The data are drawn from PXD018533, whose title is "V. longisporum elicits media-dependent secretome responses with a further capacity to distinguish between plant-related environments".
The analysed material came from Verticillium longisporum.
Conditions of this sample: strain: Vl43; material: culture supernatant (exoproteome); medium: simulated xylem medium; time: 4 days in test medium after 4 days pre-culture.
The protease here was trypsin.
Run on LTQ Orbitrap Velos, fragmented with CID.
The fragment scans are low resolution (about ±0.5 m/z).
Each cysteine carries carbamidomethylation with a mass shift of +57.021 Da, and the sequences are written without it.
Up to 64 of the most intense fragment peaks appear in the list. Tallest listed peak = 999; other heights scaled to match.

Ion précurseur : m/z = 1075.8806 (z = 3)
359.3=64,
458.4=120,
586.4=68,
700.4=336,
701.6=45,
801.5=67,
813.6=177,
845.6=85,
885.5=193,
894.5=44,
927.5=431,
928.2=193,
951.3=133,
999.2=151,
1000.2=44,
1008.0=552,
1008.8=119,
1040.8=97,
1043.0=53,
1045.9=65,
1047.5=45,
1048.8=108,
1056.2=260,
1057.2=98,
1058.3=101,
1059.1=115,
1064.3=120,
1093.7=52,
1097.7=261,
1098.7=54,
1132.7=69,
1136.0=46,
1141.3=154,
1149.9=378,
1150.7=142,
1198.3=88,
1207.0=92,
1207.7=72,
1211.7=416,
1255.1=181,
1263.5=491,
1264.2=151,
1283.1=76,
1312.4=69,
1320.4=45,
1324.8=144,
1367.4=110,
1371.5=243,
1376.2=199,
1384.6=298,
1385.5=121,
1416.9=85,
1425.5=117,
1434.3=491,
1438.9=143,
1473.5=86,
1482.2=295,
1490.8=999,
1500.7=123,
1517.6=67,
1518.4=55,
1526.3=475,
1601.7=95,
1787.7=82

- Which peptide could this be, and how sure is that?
    M(ox)DVISVTGASSHAVETWNINGLNINQVIAR, confident, 99%

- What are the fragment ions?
  359.3,y3
458.4,y4
586.4,y5
700.4,y6
813.6,y7
927.5,y8
1040.8,y9
1097.7,y10
1211.7,y11
1324.8,y12
1438.9,y13
928.2,y16^2+
1283.1,y24^2+
1500.7,b15
1601.7,b16
1787.7,b17
894.5,b17^2+
951.3,b18^2+
1008.0,b19^2+
1093.7,b21^2+
1149.9,b22^2+
1207.0,b23^2+
1263.5,b24^2+
1384.6,b26^2+
1434.3,b27^2+
1490.8,b28^2+
1526.3,b29^2+
1367.4,y26-H2O^2+
1473.5,y28-H2O^2+
885.5,b17-H2O^2+
999.2,b19-H2O^2+
1056.2,b20-H2O^2+
1141.3,b22-H2O^2+
1198.3,b23-H2O^2+
701.6,y6 13C
1098.7,y10 13C

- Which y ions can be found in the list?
  y3, y4, y5, y6, y7, y8, y9, y10, y11, y12, y13, y16 and y24.